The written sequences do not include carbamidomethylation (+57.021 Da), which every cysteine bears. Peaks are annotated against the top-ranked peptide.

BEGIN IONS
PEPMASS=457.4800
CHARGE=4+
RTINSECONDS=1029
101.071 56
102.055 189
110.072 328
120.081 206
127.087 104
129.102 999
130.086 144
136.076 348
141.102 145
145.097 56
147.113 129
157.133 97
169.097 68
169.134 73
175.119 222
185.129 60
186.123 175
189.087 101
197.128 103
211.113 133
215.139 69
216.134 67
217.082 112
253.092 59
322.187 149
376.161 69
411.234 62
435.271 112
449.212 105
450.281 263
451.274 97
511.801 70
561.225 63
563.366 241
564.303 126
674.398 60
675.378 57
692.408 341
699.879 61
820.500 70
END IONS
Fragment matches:
  129.102 y1-H2O
  136.076 imm(Y)
  692.408 y5
  110.072 imm(H)
  450.281 y3
  563.366 y4
  120.081 imm(F)
  102.055 imm(E)
  130.086 y1-NH3
  147.113 y1
  449.212 b4-CH4SO
  197.128 b2-CH4SO
  511.801 y8²⁺
  820.500 y6
  674.398 y5-H2O
  675.378 y5-NH3
Top hit: M(+15.99)LDHEYTTKEIFRK - 0.90
Modified residues: oxidation on M1
Chemical formula: C81H127N21O25S
Precursor error: -6.8 ppm
Explained intensity: 61%
Backbone bonds with an ion: 6 of 13
Protein match: DNA topoisomerase 1 (TOP1, P11387)
Protein positions: 263-276
Species: Homo sapiens
Neutral mass: 1825.891 Da

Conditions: The origin of the sample is Homo sapiens. Sample conditions: material: primary fibroblasts; treatment: untreated control; extract: nuclear protein fraction; method: LC-MS/MS Q Exactive, data-dependent, label-free. The protease here was trypsin. Tandem mass spectra were obtained by HCD.